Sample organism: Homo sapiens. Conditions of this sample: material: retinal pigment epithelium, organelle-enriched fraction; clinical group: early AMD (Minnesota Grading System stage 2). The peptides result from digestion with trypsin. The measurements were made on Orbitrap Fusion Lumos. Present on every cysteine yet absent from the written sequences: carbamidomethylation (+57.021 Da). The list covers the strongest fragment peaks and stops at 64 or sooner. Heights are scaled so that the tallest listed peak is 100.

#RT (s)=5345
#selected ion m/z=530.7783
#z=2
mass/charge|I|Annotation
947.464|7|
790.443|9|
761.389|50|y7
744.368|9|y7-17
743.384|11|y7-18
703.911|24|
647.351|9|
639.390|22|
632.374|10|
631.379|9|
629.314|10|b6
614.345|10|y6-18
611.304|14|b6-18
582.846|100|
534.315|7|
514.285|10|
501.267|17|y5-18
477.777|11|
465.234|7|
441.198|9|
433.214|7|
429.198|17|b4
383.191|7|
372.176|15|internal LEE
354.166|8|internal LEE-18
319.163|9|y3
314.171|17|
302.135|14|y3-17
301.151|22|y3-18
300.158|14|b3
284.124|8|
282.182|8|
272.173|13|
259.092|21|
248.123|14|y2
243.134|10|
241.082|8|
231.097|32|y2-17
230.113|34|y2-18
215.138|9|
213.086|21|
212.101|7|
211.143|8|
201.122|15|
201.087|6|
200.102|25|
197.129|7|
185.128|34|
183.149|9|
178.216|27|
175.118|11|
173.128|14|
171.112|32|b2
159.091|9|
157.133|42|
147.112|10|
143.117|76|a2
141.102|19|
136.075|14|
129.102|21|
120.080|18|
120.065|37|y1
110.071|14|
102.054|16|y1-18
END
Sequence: GLEELSLAQT
P(correct): 0.99
PTMs: none; Calculated monoisotopic mass: 1059.5448 Da; Backbone bonds with an ion: 7 of 9; Source protein: H(+)/Cl(-) exchange transporter 7 (CLCN7, P51798); Protein positions: 796-805; Observed mass: 1059.542 Da; Order taken from the database: G1-L2, L5-S6